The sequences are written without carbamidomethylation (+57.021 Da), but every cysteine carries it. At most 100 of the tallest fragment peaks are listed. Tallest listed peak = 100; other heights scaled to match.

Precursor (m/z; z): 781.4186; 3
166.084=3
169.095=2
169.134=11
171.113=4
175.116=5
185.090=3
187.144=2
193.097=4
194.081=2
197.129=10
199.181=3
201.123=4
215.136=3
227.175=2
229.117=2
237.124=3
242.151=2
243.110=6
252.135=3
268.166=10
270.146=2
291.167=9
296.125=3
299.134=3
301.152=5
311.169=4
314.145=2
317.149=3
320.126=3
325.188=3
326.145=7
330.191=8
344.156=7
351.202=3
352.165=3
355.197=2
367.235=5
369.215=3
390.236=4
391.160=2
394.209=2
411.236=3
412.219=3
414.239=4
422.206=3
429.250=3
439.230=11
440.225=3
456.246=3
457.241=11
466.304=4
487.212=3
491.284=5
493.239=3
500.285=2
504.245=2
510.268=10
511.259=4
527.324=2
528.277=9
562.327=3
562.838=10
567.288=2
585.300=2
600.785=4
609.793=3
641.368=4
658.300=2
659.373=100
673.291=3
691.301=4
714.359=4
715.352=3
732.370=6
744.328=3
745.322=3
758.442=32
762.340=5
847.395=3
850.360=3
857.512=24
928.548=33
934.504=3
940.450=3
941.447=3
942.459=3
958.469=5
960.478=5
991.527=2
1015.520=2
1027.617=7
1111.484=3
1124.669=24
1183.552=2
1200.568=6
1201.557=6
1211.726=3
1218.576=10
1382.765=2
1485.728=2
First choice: GGQTLAGFDLGNSPVAVVPATVSGK
Estimated confidence: 99%
Modified residues: none | Elemental formula: C103H168N28O34 | Calculated mass: 2341.2278 Da | Share of listed intensity explained: 75% | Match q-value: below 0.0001 | Observed mass: 2341.234 Da | Residues the ladder does not order: G1-Q3, G11-S13, P19-A20, S23-K25
Peaks accounted for: int PV-28 169.134; int LG 171.113; int PV 197.129; int TV 201.123; int DL 229.117; int LAG 242.151; b3 243.110; int PAT-18 252.135; int PVA 268.166; int PAT 270.146; y3 291.167; int NSP 299.134; int GFD 320.126; b4-18 326.145; y7^2 330.191; b4 344.156; int SPVA 355.197; int PVAV 367.235; int VPAT 369.215; y4 390.236; int AGFD 391.160; a5 429.250; b5-18 439.230; int PATVS 456.246; b5 457.241; int PVAVV 466.304; y5 491.284; a6 500.285; b6-18 510.268; b6 528.277; y12^2 562.838; b7-18 567.288; b7 585.300; y7-18 641.368; y7 659.373; b8-18 714.359; b8 732.370; y8 758.442; b9 847.395; y9 857.512; y10 928.548; y20-18^2 934.504; b10 960.478; y21-17^2 991.527; y11 1027.617; y12 1124.669; b13-18 1200.568; b13-17 1201.557; b13 1218.576; y15 1382.765; b16 1485.728

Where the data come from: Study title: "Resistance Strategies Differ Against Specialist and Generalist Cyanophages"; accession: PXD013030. The peptides come from proteins digested with trypsin. The instrument in this experiment was Q Exactive; ions were fragmented by HCD.